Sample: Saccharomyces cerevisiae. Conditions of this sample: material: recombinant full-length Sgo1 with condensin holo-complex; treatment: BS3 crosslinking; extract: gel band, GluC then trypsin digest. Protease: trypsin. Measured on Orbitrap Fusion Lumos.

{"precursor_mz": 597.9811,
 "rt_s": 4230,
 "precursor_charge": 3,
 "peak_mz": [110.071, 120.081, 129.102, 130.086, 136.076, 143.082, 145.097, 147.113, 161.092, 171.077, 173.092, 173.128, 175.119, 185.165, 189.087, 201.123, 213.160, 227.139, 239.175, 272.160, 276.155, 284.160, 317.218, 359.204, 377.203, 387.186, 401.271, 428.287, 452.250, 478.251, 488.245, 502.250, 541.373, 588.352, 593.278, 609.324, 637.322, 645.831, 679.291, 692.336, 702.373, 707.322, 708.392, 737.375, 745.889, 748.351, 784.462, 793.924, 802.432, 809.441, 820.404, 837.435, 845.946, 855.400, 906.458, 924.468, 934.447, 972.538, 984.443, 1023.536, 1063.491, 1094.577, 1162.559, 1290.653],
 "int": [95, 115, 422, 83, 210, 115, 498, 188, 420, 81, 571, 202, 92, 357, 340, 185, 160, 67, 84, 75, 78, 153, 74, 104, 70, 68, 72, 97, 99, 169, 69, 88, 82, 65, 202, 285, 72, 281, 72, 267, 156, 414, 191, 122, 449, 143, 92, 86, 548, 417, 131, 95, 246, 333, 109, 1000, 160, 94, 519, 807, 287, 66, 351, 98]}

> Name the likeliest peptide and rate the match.
TSLSIKVENLNDTTEK
Estimated probability: 99%

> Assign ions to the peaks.
147.113 [y1]; 276.155 [y2]; 377.203 [y3]; 478.251 [y4]; 593.278 [y5]; 707.322 [y6]; 820.404 [y7]; 934.447 [y8]; 1063.491 [y9]; 1162.559 [y10]; 1290.653 [y11]; 645.831 [y11(2+)]; 702.373 [y12(2+)]; 745.889 [y13(2+)]; 802.432 [y14(2+)]; 845.946 [y15(2+)]; 189.087 [b2]; 972.538 [b9]; 129.102 [y1-H2O]; 130.086 [y1-NH3]; 637.322 [y11-NH3(2+)]; 737.375 [y13-NH3(2+)]; 793.924 [y14-NH3(2+)]; 837.435 [y15-NH3(2+)]; 171.077 [b2-H2O]; 284.160 [b3-H2O]; 161.092 [a2]; 428.287 [internal SIKV]

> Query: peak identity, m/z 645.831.
The ion y11(2+) gives the peak at m/z 645.831; it corresponds to the last 11 residues (KVENLNDTTEK), charge 2+.

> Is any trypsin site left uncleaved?
Missed cleavages: 1; C-terminal to K6.

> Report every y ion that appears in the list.
y1, y2, y3, y4, y5, y6, y7, y8, y9, y10, y11, y12, y13, y14 and y15.

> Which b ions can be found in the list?
b2 and b9.